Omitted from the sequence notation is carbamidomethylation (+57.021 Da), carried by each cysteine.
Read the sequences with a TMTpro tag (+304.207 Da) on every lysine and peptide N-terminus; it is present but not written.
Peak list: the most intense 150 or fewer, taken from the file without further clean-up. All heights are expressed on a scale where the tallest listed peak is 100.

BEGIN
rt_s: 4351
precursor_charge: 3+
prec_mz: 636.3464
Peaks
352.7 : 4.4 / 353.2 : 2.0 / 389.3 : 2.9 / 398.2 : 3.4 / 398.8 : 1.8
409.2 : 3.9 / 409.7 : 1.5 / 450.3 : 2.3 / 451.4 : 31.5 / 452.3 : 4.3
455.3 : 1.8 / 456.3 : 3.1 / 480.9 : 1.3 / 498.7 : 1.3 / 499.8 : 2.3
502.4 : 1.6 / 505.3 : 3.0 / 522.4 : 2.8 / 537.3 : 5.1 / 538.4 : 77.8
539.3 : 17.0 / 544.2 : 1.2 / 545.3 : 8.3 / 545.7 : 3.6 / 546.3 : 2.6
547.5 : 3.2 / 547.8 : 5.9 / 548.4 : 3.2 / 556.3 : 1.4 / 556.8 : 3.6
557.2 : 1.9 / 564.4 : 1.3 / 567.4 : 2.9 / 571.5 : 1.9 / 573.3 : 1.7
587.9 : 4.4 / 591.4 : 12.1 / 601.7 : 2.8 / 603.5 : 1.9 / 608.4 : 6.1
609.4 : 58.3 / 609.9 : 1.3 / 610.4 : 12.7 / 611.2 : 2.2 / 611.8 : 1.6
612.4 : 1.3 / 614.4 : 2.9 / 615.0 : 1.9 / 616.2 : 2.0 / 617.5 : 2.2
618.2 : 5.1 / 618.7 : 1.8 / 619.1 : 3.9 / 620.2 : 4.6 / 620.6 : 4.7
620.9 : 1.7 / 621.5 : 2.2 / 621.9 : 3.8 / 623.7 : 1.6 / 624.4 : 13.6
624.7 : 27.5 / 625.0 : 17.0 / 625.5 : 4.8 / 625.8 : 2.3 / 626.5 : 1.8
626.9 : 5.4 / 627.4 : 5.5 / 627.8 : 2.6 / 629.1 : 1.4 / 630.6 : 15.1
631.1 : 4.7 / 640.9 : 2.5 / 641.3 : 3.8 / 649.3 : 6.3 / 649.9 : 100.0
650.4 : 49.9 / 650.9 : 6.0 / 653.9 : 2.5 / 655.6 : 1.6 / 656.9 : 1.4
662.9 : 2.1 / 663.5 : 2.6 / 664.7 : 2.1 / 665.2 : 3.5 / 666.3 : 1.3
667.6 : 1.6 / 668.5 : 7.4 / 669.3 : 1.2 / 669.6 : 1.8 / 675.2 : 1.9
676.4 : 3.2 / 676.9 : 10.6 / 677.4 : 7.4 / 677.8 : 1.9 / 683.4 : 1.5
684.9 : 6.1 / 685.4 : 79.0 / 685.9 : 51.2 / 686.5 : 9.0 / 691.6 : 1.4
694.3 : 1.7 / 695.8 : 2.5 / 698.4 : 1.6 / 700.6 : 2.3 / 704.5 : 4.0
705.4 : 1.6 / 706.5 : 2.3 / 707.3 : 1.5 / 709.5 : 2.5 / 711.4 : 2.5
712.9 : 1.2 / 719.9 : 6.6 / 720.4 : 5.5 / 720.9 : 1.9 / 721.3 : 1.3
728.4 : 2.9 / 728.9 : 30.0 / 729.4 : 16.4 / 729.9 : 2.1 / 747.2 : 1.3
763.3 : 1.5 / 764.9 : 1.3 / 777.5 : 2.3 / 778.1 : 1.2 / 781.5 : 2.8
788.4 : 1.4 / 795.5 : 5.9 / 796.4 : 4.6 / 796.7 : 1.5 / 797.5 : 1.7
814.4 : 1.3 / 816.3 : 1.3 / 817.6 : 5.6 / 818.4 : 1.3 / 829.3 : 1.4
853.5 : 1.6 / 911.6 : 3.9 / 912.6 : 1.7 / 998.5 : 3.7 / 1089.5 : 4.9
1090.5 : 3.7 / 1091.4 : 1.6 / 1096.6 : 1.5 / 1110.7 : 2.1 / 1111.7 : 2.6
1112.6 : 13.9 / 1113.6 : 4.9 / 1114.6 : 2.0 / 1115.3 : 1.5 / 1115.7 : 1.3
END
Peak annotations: 451.4 (y1), 538.4 (y2), 609.4 (y3), 795.5 (y4), 1111.7 (y7), 505.3 (b2), 668.5 (b3), 911.6 (b5), 998.5 (b6), 1112.6 (b7), 649.9 (b8 2+), 685.4 (b9 2+), 728.9 (b10 2+), 591.4 (y3-H2O), 777.5 (y4-H2O), 630.6 (p-H2O 3+), 452.3 (y1 iso1), 539.3 (y2 iso1), 912.6 (b5 iso1), 1113.6 (b7 iso1)
Peptide matches:
1. SLYQDSNWASK (high, 99%)
Formula: C73[13C]14H133N17[15N]4O26
Monoisotopic mass: 1906.0082 Da
Bonds covered: 9 of 10

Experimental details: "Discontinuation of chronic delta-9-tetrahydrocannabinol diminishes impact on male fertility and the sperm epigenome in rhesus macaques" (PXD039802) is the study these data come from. Source species: Macaca mulatta. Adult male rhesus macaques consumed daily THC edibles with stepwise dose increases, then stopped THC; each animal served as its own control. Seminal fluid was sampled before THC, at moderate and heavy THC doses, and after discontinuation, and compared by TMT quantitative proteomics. Seminal fluid proteins digested on S-Trap micro with trypsin, labelled with TMTpro 18-plex in two plexes with pooled references; 2D reversed-phase fractionation (20 fractions), 140-min LC, Orbitrap Fusion SPS-MS3. The sample: run type: fraction series; material: seminal fluid; mixed conditions: pre-THC, moderate THC, heavy THC and post-discontinuation samples plus pooled reference. Protease: trypsin. Instrument | Orbitrap Fusion. Fragment tolerance: 0.5 m/z.